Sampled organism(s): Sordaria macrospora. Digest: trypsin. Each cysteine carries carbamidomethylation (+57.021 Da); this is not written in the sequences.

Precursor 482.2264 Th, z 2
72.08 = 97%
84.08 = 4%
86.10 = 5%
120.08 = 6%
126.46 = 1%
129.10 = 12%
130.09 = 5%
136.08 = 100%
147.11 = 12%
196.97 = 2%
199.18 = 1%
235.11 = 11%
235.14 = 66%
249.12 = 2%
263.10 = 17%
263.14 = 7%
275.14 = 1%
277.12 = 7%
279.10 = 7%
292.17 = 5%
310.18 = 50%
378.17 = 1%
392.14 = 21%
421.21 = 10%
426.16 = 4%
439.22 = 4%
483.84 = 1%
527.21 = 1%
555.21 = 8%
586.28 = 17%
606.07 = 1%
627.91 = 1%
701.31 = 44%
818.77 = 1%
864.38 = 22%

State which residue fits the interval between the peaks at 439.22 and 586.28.
gap=147.06; residue=phenylalanine (F); residue mass=147.07

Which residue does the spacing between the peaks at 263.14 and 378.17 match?
The gap is 115.03, which matches aspartate (D), residue mass 115.03.

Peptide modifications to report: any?
Negative.

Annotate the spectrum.
84.08 K-17 immonium, 120.08 F immonium, 129.10 y1-18, 130.09 y1-17, 136.08 Y immonium, 147.11 y1, 235.11 internal DF-28, 235.14 a2, 249.12 internal FE-28, 263.10 internal DF, 263.14 b2, 277.12 internal FE, 279.10 internal YD, 292.17 y2-18, 310.18 y2, 378.17 b3, 392.14 internal DFE, 421.21 y3-18, 426.16 internal YDF, 439.22 y3, 555.21 internal YDFE, 586.28 y4, 701.31 y5, 864.38 y6

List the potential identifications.
VYDFEYK
Probability: 99%
Close rivals: none in contention